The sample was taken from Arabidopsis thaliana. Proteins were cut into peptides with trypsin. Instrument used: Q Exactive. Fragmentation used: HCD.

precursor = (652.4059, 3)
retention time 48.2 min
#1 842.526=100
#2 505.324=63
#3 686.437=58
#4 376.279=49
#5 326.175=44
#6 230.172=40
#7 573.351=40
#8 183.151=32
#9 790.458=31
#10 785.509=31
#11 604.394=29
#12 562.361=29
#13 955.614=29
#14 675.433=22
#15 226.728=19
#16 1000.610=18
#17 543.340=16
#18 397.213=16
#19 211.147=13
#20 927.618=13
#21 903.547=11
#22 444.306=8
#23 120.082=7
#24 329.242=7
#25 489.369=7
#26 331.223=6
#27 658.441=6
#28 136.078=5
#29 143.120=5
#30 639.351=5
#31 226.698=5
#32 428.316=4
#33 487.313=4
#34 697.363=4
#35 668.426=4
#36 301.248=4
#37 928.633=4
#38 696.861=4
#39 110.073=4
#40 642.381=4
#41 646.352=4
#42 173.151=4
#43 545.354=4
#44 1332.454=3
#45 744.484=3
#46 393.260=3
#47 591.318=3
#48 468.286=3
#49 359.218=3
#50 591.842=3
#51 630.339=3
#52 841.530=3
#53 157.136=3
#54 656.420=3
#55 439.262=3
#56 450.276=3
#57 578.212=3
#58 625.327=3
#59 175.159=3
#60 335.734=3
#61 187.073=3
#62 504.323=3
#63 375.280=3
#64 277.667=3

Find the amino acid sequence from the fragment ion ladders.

Since the precursor at m/z 652.4059 has charge 3+, its neutral mass is 1954.196 Da.

y series, read from the C-terminus, beginning at water plus a proton (19.018):
y1 376.279: +357.261 = K(+229.16)
y2 505.324: +129.045 = E
y3 604.394: +99.070 = V
y4 675.433: +71.039 = A
y5 790.458: +115.025 = D
y6 903.547: +113.089 = L/I
y7 1000.610: +97.063 = P
End of the y ladder to MH+: 954.59 = an unassigned stretch

The b series goes from the N-terminus, and its starting value is a proton (1.007):
b1 331.223: +330.216 = T with the terminal +229.16
b2 444.306: +113.083 = L/I
b3 573.351: +129.045 = E
b4 686.437: +113.086 = L/I
b5 785.509: +99.072 = V
b6 842.526: +57.017 = G
b7 955.614: +113.088 = L/I

Matched to (tmt)-TLELVGLPLDAVEK(tmt), 1954.176 Da calc. Note that the steps do not separate L from I.

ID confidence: 99%
Ions assigned:
- 376.279: y1
- 505.324: y2
- 604.394: y3
- 675.433: y4
- 790.458: y5
- 903.547: y6
- 1000.610: y7
- 331.223: b1
- 444.306: b2
- 573.351: b3
- 686.437: b4
- 785.509: b5
- 842.526: b6
- 955.614: b7
- 487.313: y2-H2O
- 668.426: b4-H2O
- 545.354: a3
- 658.441: a4
- 927.618: a7
- 183.151: int. LP-CO
- 187.073: int. DA
- 211.147: int. LP
- 326.175: int. PLD
- 397.213: int. PLDA
- 439.262: int. LPLD
- 625.327: int. PLDAVE
- 230.172: cleaved tag
- 928.633: a7 isotope